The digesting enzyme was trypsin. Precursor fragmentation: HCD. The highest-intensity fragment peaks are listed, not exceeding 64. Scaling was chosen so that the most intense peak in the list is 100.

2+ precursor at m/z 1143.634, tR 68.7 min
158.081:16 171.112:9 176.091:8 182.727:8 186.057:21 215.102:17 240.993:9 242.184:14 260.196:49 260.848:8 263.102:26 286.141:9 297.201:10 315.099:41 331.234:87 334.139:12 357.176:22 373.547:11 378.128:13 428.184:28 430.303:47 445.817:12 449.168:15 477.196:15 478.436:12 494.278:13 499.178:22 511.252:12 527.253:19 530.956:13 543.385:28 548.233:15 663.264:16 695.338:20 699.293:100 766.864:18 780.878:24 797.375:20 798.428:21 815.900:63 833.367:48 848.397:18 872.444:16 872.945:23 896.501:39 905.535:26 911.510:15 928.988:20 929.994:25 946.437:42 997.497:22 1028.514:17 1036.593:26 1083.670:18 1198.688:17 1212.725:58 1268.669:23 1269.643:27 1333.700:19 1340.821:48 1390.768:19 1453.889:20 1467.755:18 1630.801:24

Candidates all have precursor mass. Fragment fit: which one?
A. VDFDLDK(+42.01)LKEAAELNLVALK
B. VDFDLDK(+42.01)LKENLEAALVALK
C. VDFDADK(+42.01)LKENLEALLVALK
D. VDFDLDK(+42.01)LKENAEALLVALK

VDFDADK(+42.01)LKENLEALLVALK, labeled C. Matched b and y ions: 10 for A, 10 for B, 20 for C and 12 for D.

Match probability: 0.90
Assigned peaks:
  331.234 y3
  815.900 b14²⁺
  1212.725 y11
  260.196 y2
  1340.821 y12
  833.367 b7
  430.303 y4
  946.437 b8
  543.385 y5
  263.102 int(DF)
  1036.593 y18²⁺
  905.535 y16²⁺
  1630.801 b14
  872.945 b15²⁺ isotope
  357.176 int(ADK(+42.01))
  928.988 b16²⁺
  1453.889 y13
  1083.670 y10
  215.102 b2
  872.444 b15²⁺
  663.264 b6
  548.233 b5
  477.196 b4
  449.168 int(DFDA)
  242.184 y2-H2O
  378.128 int(DFD)
  334.139 int(FDA)
  286.141 int(DK(+42.01))
  171.112 int(VA)